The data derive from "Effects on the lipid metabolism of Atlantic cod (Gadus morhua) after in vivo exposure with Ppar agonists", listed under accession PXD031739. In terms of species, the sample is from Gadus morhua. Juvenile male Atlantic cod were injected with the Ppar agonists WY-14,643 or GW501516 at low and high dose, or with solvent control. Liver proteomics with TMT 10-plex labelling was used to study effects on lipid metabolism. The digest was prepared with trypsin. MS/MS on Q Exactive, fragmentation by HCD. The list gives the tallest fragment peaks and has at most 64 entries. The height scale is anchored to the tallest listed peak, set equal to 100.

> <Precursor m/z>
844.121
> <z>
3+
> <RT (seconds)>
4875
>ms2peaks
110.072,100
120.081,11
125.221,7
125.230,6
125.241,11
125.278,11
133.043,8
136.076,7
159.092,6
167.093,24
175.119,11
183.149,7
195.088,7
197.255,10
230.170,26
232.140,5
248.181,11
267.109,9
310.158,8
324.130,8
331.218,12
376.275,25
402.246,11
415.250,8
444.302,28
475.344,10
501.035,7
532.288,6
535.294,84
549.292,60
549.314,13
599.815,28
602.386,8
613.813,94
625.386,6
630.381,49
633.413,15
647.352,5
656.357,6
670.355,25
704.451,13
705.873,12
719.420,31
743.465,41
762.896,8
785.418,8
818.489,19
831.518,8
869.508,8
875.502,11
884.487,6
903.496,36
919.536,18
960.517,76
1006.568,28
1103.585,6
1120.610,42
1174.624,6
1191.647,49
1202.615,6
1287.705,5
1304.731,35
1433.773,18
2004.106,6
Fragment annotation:
175.119	y1 +R
232.140	y2 +G
402.246	y4 +GL
549.314	y5 +F
719.420	y7 +GI
818.489	y8 +V
919.536	y9 +T
1006.568	y10 +S
1120.610	y11 +N
1191.647	y12 +A
1304.731	y13 +L
1433.773	y14 +E
331.218	b1 +[+229.1629]-T
444.302	b2 +L
630.381	b3 +W
743.465	b4 +L
903.496	b5 +C[+57.0215]
960.517	b6 +G
549.292	b7++ +H
613.813	b8++ +E
670.355	b9++ +L
705.873	b10++ +A
762.896	b11++ +N
532.288	y5-NH3
1103.585	y11-NH3
1174.624	y12-NH3
1287.705	y13-NH3
602.386	a3
875.502	a5
167.093	int GH-CO
195.088	int GH
267.109	int HE
324.130	int GHE
110.072	H immonium
120.081	F immonium
133.043	C(cam) immonium
159.092	W immonium
230.170	intact tag
Proposed sequence: [+229.1629]-TLWLC[+57.0215]GHELANSTVGIFGLGR (secure, 99%)
Molecular formula: C111[13C]4H181N30[15N]O31S; Theoretical neutral mass: 2529.3365 Da; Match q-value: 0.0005; Protein match: Glyoxylate reductase/hydroxypyruvate reductase b (grhprb, A0A8C5F4I0); Organism: Gadus morhua; Neutral mass: 2529.341 Da; Residues whose order the peaks leave open: G15-I16, G18-L19